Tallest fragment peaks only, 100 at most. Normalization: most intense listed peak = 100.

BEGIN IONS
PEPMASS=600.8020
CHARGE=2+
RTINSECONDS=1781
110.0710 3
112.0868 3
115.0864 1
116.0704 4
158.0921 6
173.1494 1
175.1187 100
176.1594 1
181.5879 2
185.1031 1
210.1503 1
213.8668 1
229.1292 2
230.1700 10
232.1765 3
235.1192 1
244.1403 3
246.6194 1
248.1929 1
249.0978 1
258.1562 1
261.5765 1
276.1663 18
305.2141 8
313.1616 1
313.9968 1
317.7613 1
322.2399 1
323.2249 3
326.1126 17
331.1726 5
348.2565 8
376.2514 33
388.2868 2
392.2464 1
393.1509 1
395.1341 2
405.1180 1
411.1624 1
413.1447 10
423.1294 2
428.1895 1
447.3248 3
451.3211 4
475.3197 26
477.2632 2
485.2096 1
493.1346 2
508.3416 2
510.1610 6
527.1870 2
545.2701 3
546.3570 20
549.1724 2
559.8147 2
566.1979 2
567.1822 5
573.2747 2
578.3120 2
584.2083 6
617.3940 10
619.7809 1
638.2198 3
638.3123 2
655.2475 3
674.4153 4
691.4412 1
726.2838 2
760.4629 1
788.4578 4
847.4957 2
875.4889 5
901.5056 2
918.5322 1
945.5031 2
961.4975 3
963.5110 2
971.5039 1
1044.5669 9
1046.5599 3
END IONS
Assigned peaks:
175.1187  y1
326.1126  y2
413.1447  y3
527.1870  y4
584.2083  y5
655.2475  y6
726.2838  y7
376.2514  b1
475.3197  b2
546.3570  b3
617.3940  b4
674.4153  b5
788.4578  b6
875.4889  b7
158.0921  y1-17
395.1341  y3-18
510.1610  y4-17
566.1979  y5-18
567.1822  y5-17
638.2198  y6-17
348.2565  a1
447.3248  a2
760.4629  a6
847.4957  a7
112.0868  R-17 immonium
305.2141  tag ion
Interpretation: (+304.21)-AVAAGNSC(+47.98)R
Match probability: 90%
Modifications: a TMTpro tag on the N-terminus and trioxidation on C8 | Theoretical neutral mass: 1199.5889 Da | Backbone bonds with an ion: 8 of 8 | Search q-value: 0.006

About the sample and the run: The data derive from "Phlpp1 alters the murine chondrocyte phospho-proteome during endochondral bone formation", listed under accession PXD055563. The sample derives from Mus musculus. Protein cleavage by trypsin. Measured on Orbitrap Fusion Lumos.